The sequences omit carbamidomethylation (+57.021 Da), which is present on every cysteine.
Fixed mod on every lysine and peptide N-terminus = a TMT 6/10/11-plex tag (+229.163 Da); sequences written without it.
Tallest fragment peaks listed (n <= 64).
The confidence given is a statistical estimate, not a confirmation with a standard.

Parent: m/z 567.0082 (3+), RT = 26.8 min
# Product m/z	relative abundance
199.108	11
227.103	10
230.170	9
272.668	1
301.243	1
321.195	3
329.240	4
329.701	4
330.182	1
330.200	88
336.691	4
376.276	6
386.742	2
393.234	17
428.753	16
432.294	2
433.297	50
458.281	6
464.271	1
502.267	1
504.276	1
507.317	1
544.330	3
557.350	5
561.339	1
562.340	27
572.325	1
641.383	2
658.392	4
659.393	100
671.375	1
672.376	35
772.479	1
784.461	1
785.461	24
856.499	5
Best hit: VEVDLAAIPEGK, probability 90%
Error: +3.4 ppm
Matched intensity: 87%
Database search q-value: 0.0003
From protein: Cytochrome b-c1 complex subunit Rieske, mitochondrial (CTHT_0036520, G0S7E0)
Location: 112-123
Species: Chaetomium thermophilum
Measured neutral mass: 1698.003 Da
Fragment assignments: internal PE-CO 199.108, internal PE 227.103, whole tag 230.170, y3-H2O++ 272.668, a1+ 301.243, y4-H2O++ 321.195, b1+ 329.240, y4++ 330.200, y1+ 376.276, y5++ 386.742, y2+ 433.297, b2+ 458.281, y3-H2O+ 544.330, b3+ 557.350, y3+ 562.340, y4-H2O+ 641.383, y4+ 659.393, b4+ 672.376, y5+ 772.479, b5+ 785.461, b6+ 856.499

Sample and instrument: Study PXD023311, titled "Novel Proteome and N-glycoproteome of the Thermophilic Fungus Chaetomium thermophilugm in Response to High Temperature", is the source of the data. Organism: Thermochaetoides thermophila. Sample details: strain: CGMCC 3.17990; material: mycelium; medium: CCM medium; time: 3 days growth; temperature: 30, 50 and 55 °C mixed in one TMT set; fraction: 13. Protease for the digest: trypsin. Mass spectrometer Q Exactive Plus, fragmentation HCD.